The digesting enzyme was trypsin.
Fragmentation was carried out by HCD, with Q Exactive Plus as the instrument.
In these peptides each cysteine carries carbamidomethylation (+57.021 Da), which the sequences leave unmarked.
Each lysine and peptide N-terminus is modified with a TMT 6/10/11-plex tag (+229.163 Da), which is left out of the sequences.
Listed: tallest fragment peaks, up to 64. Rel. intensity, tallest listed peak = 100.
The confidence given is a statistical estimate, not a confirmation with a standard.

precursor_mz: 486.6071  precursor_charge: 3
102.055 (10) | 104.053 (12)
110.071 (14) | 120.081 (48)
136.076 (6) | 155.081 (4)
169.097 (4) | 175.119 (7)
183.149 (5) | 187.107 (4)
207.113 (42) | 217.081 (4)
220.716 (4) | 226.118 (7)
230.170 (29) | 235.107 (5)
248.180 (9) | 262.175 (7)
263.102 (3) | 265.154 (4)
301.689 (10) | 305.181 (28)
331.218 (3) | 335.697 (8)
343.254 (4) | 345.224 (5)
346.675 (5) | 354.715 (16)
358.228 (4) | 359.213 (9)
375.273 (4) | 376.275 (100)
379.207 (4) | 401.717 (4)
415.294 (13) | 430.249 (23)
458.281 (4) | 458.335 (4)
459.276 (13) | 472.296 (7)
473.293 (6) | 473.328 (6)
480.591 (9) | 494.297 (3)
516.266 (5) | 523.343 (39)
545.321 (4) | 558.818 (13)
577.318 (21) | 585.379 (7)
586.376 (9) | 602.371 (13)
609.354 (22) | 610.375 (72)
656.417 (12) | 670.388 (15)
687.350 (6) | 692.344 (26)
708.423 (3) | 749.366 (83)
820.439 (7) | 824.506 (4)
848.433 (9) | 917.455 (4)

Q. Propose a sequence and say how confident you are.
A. EAFN(deam)GVSFK (very high)

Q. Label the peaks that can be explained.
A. 376.275: y1 | 749.366: b5 | 610.375: y3 | 120.081: immonium F | 207.113: internal SF-CO | 523.343: y2 | 230.170: tag ion | 692.344: b4 | 430.249: b2 | 577.318: b3 | 102.055: immonium E | 848.433: b6 | 359.213: b1 | 262.175: y2++ | 820.439: a6 | 235.107: internal SF | 917.455: b7-H2O | 187.107: internal VS | 169.097: internal VS-H2O | 263.102: internal FN(deam) | 331.218: a1

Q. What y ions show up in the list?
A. y1, y2 and y3.